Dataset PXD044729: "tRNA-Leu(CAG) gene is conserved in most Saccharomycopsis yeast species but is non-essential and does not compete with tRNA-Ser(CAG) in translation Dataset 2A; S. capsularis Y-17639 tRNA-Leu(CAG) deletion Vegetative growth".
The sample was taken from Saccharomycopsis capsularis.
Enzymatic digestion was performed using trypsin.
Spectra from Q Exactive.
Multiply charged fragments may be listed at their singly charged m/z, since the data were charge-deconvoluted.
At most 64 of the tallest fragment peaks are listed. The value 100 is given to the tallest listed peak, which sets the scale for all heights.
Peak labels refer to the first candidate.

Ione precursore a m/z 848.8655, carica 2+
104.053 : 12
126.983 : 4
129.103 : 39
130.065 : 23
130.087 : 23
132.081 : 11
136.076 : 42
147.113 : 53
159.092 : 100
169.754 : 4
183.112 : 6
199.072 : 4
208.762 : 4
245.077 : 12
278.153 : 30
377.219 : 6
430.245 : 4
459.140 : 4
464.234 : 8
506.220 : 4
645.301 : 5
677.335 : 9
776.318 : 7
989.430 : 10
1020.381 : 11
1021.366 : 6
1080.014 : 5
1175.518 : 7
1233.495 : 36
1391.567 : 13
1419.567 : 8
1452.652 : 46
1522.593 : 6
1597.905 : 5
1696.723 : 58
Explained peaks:
imm W	159.092
prec	1696.723
y1	147.113
y11	1452.652
y1-H2O	129.103
b10	1233.495
y2	278.153
y1-NH3	130.087
imm M	104.053
b2	245.077
b8	1020.381
y5	677.335
y3	464.234
b11	1419.567
y9-NH3	1175.518
Potential peptides:
#1 EDFP[Oxidation]ERDDVNWMK (unlikely)
Measured neutral mass: 1695.716 Da